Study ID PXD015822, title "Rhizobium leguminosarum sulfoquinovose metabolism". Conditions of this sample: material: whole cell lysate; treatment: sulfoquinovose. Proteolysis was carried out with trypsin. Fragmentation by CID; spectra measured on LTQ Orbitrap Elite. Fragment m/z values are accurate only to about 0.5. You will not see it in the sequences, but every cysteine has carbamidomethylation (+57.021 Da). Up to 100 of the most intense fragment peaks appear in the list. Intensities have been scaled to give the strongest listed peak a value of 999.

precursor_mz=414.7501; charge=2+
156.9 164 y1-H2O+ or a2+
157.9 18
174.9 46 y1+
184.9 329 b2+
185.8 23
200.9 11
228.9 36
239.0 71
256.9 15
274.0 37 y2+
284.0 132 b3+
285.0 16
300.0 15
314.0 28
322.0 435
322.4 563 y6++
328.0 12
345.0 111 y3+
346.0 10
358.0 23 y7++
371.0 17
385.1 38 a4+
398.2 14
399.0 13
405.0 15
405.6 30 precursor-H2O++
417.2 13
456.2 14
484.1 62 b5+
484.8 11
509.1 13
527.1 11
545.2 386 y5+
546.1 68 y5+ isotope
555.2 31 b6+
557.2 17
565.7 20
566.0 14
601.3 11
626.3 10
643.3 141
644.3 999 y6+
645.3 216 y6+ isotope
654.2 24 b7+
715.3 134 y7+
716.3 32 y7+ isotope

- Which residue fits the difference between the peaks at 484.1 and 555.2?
  Subtraction gives 71.1, which matches the residue mass of alanine (A) (71.0).

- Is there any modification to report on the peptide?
  No, none.

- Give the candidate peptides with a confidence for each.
  IAVEAAVR
Reliability: secure

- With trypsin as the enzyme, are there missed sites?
  No, none.

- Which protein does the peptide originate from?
  Transketolase (A4U53_22095, A0A179BRT5, Rhizobium leguminosarum), residues 603 to 610 (shared; other genes: 12).